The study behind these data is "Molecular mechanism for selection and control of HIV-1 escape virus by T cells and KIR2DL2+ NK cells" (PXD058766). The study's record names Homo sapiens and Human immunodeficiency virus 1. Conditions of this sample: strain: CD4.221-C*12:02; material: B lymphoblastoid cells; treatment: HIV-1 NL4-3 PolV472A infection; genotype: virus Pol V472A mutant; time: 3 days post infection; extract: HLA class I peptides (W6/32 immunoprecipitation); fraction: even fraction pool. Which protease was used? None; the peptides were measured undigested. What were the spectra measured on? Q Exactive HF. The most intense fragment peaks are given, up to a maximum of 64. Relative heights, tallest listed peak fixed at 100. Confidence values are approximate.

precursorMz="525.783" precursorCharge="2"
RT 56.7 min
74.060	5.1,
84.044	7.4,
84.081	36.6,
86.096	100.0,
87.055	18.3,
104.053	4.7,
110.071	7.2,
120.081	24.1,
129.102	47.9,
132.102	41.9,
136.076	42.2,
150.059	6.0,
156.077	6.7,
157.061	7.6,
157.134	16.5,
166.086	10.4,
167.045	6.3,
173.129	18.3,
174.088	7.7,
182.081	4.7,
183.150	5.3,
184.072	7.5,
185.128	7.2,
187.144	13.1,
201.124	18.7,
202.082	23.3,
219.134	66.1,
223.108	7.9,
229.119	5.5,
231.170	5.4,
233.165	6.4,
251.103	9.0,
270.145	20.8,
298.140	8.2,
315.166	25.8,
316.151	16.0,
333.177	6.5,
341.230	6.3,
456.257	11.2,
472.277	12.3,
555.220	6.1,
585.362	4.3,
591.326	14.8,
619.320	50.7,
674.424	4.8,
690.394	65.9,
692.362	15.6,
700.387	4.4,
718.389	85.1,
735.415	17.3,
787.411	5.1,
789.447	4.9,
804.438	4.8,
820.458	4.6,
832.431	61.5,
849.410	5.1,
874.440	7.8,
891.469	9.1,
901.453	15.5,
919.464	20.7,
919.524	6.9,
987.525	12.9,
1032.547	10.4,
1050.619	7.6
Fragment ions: 132.102 = y1, 219.134 = y2, 333.177 = y3, 185.128 = b2, 341.230 = b3, 456.257 = b4, 619.320 = b5, 718.389 = b6, 832.431 = b7, 919.464 = b8, 201.124 = y2-H2O, 315.166 = y3-H2O, 316.151 = y3-NH3, 849.410 = y7-NH3, 901.453 = b8-H2O, 157.134 = a2, 591.326 = a5, 690.394 = a6, 804.438 = a7, 891.469 = a8, 174.088 = NS-CO internal, 184.072 = NS-H2O internal, 202.082 = NS internal, 86.096 = imm. L/I, 87.055 = imm. N, 136.076 = imm. Y
Top hit: AIRDYVNSL
Probability correct: 99%
Close rivals: n/a
PTMs: none
Molecular formula: C46H75N13O15
Calculated monoisotopic mass: 1049.5506 Da
Bond coverage: 7 of 8
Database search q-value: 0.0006
Protein: Lamina-associated polypeptide 2, isoform alpha (TMPO, P42166)